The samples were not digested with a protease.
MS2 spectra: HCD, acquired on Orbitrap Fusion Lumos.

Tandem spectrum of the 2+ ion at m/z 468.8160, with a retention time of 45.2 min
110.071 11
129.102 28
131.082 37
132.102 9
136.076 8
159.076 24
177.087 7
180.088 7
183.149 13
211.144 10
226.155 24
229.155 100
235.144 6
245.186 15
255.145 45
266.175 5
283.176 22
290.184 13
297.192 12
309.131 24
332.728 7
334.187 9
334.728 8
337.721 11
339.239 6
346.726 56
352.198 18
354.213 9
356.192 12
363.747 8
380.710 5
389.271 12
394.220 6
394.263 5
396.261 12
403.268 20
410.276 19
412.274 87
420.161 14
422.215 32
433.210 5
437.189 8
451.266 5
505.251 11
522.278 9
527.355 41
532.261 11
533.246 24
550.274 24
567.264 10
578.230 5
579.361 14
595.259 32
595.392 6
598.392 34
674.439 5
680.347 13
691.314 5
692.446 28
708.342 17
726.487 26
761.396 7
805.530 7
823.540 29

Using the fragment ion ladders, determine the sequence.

Precursor neutral mass is 935.617 Da (m/z 468.8160, charge state 2+).

y ladder, read from the C-terminal end, beginning with water plus a proton (19.018):
y1 132.102: +113.084 = L/I
y2 245.186: +113.084 = L/I
y? 527.355: +282.169 = an unassigned stretch
y? 598.392: +71.037 = A
y? 726.487: +128.095 = K
y? 823.540: +97.053 = P
Subtracting the last y ion from MH+: 113.08 = L/I

The b series is read from the N-terminus and starts from a proton (1.007):
b2 211.144: +210.137 = a gap (could be L/I + P, in either order)
b3 339.239: +128.095 = K
b4 410.276: +71.037 = A
b? 692.446: +282.170 = an unassigned stretch
b? 805.530: +113.084 = L/I
The last b ion falls 113.08 short of MH+ minus water, which corresponds to L/I

That gives LPKA[282.170 Da]LL; these steps do not settle the rest. Any L could be I.

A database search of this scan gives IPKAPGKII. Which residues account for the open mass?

282.170 Da is PGK, whose residues add up to 282.169.
Calculated mass 935.617 Da; observed 935.617 Da.

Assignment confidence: high, 99%
Interpreted peaks:
mz,ion
132.10,y1
183.15,a2
211.14,b2
245.19,y2
283.18,int. PGK
297.19,int. PKA
337.72,b7-H2O++
339.24,b3
346.73,b7++
354.21,int. KAPG
363.75,y7++
394.26,b8-H2O++
396.26,int. PGKI
403.27,b8++
410.28,b4
412.27,y8++
451.27,int. PKAPG
527.36,y5
579.36,int. PKAPGK
598.39,y6
674.44,b7-H2O
692.45,b7
726.49,y7
805.53,b8
823.54,y8